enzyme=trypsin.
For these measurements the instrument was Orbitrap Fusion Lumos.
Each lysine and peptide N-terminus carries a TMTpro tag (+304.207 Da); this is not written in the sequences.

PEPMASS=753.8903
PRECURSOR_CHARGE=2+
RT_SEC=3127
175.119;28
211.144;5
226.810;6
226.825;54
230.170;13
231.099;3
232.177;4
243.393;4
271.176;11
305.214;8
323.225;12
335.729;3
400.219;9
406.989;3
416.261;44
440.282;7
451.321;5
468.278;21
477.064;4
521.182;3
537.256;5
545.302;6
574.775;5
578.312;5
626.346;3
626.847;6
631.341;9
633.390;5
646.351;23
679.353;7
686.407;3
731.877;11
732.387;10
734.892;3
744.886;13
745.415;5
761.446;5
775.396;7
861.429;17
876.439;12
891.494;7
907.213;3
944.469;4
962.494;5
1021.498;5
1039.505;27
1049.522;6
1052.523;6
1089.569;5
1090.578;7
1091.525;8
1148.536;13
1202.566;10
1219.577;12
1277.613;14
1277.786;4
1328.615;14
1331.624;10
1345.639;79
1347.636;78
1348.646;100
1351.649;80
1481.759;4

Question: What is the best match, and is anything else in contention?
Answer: YYTETEGALR (99%)

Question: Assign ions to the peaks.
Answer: 175.12: y1; 271.18: y2-17; 305.21: intact tag; 416.26: y4; 440.28: a1; 468.28: b1; 545.30: y5; 631.34: b2; 646.35: y6; 732.39: b3; 744.89: p-18^2; 775.40: y7; 861.43: b4; 876.44: y8; 944.47: b5-18; 1021.50: y9-18; 1039.51: y9; 1091.53: b6; 1148.54: b7; 1219.58: b8